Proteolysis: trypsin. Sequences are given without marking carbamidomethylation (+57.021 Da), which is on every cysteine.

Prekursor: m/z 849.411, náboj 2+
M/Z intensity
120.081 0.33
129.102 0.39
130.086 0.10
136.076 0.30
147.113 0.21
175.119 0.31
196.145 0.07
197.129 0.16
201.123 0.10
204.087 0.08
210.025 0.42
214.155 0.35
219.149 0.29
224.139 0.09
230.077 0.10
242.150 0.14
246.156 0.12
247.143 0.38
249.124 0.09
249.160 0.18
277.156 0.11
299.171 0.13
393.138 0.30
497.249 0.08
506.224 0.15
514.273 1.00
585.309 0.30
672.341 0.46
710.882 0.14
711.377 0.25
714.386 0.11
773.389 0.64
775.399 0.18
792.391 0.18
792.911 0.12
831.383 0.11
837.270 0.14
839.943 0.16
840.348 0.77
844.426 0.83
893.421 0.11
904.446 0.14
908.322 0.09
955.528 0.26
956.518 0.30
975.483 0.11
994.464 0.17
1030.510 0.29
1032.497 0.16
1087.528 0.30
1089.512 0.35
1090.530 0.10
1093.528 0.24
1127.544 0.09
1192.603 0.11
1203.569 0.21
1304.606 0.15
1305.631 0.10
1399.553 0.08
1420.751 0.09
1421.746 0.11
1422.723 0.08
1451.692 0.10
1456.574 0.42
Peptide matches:
  VFFTNGGAESNENAIK (confident)
Chemical formula: C74H112N20O26
Monoisotopic mass: 1696.8057 Da
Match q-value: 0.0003
Measured neutral mass: 1696.807 Da
Residues whose order the peaks leave open: V1-F2, S10-I15
Assigned peaks: 120.08 = imm F; 129.10 = y1-H2O; 130.09 = y1-NH3; 147.11 = y1; 219.15 = a2; 247.14 = b2; 775.40 = y7; 904.45 = y8; 975.48 = y9; 1032.50 = y10; 1089.51 = y11; 1203.57 = y12; 1304.61 = y13; 1451.69 = y14